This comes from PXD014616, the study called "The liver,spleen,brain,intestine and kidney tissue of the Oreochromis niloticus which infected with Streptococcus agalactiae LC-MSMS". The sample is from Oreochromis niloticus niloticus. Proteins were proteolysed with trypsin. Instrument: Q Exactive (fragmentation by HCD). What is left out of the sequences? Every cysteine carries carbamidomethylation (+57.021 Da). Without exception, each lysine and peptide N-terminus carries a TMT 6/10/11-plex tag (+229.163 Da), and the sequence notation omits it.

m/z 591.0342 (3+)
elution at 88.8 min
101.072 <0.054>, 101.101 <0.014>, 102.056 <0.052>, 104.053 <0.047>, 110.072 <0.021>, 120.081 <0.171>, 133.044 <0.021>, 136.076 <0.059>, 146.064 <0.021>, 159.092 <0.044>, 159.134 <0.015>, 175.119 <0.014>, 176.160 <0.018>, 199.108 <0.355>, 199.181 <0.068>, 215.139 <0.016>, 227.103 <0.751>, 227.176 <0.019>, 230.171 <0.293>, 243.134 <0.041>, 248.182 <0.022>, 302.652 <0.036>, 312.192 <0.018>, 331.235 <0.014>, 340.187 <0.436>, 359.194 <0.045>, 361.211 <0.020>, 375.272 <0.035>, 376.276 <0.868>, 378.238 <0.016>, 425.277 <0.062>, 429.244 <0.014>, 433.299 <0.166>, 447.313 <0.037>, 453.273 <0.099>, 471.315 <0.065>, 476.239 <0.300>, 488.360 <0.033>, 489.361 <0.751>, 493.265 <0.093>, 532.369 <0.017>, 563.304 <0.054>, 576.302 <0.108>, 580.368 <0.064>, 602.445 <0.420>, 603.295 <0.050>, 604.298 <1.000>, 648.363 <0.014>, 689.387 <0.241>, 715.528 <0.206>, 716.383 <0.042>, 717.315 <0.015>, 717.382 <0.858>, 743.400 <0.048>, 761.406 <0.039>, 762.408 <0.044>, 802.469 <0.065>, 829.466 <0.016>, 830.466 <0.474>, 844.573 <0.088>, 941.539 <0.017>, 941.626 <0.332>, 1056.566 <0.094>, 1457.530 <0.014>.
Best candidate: MDQIIPELLIK
Reliability: 99%
Modifications: only the fixed ones
Chemical formula: C76[13C]8H145N15[15N]2O21S
Mass error: +4.3 ppm
Share of listed intensity explained: 85%
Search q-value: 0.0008
Neutral mass: 1770.081 Da
Residues the ladder does not order: none
Fragment ions:
101.072 <0.054> "imm. Q", 101.101 <0.014> "?", 102.056 <0.052> "imm. E", 104.053 <0.047> "imm. M", 110.072 <0.021> "?", 120.081 <0.171> "?", 133.044 <0.021> "?", 136.076 <0.059> "?", 146.064 <0.021> "?", 159.092 <0.044> "?", 159.134 <0.015> "?", 175.119 <0.014> "?", 176.160 <0.018> "?", 199.108 <0.355> "int PE-CO", 199.181 <0.068> "int II-CO", 215.139 <0.016> "int EL-CO", 227.103 <0.751> "int PE", 227.176 <0.019> "int II", 230.171 <0.293> "cleaved tag", 243.134 <0.041> "int EL", 248.182 <0.022> "?", 302.652 <0.036> "?", 312.192 <0.018> "?", 331.235 <0.014> "?", 340.187 <0.436> "int IPE", 359.194 <0.045> "?", 361.211 <0.020> "b1", 375.272 <0.035> "?", 376.276 <0.868> "y1", 378.238 <0.016> "?", 425.277 <0.062> "?", 429.244 <0.014> "?", 433.299 <0.166> "?", 447.313 <0.037> "?", 453.273 <0.099> "int IIPE", 471.315 <0.065> "y6++", 476.239 <0.300> "b2", 488.360 <0.033> "?", 489.361 <0.751> "y2", 493.265 <0.093> "?", 532.369 <0.017> "?", 563.304 <0.054> "?", 576.302 <0.108> "a3", 580.368 <0.064> "?", 602.445 <0.420> "y3", 603.295 <0.050> "?", 604.298 <1.000> "b3", 648.363 <0.014> "?", 689.387 <0.241> "a4", 715.528 <0.206> "y4", 716.383 <0.042> "?", 717.315 <0.015> "?", 717.382 <0.858> "b4", 743.400 <0.048> "?", 761.406 <0.039> "?", 762.408 <0.044> "?", 802.469 <0.065> "a5", 829.466 <0.016> "?", 830.466 <0.474> "b5", 844.573 <0.088> "y5", 941.539 <0.017> "?", 941.626 <0.332> "y6", 1056.566 <0.094> "b7", 1457.530 <0.014> "?".